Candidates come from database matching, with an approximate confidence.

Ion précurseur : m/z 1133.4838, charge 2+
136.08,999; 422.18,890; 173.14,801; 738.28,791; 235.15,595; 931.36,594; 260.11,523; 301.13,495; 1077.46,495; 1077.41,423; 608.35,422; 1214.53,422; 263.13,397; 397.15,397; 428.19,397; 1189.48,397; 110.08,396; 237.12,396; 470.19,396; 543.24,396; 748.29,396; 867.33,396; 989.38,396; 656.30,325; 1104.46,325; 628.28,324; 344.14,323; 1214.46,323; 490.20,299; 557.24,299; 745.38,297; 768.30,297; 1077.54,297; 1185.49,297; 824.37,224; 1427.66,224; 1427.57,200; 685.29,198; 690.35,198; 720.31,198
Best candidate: SIMQTYDVNHPLEC(cam)GVC(cam)DK
How sure: good
Modifications: carbamidomethylation on C14 and carbamidomethylation on C17
Molecular formula: C94H148N26O33S3
Error: -14.7 ppm
Observed mass: 2264.953 Da
Annotation: y3 (422.18), int. PLEC(cam)G (557.24), y11-NH3 2+ (656.30), y6-H2O (720.31), y6 (738.28), y7 (867.33), y9 (1077.46), y10 (1214.53), y12 (1427.66)

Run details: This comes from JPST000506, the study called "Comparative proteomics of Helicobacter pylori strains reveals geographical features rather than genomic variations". Recorded for this sample: organism: Helicobacter pylori. The digest was prepared with trypsin.